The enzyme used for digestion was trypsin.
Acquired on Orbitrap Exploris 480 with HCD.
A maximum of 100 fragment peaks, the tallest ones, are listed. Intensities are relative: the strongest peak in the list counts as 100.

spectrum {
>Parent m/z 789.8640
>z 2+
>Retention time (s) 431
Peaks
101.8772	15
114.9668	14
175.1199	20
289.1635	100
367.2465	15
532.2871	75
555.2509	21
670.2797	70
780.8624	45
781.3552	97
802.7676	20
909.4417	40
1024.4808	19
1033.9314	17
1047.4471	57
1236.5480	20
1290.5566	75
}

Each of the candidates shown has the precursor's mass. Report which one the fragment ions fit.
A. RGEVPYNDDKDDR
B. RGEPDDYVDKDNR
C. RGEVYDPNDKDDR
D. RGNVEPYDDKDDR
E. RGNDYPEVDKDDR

RGEPDDYVDKDNR, choice B. The b and y ion matches total 2 for A, 10 for B, 2 for C, 1 for D and 1 for E.

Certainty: 0.99
Assignments: 175.1199 = y1; 289.1635 = y2; 532.2871 = y4; 555.2509 = b5; 670.2797 = b6; 780.8624 = prec-H2O 2+; 781.3552 = prec-NH3 2+; 909.4417 = y7; 1024.4808 = y8; 1047.4471 = b9; 1236.5480 = y10; 1290.5566 = b11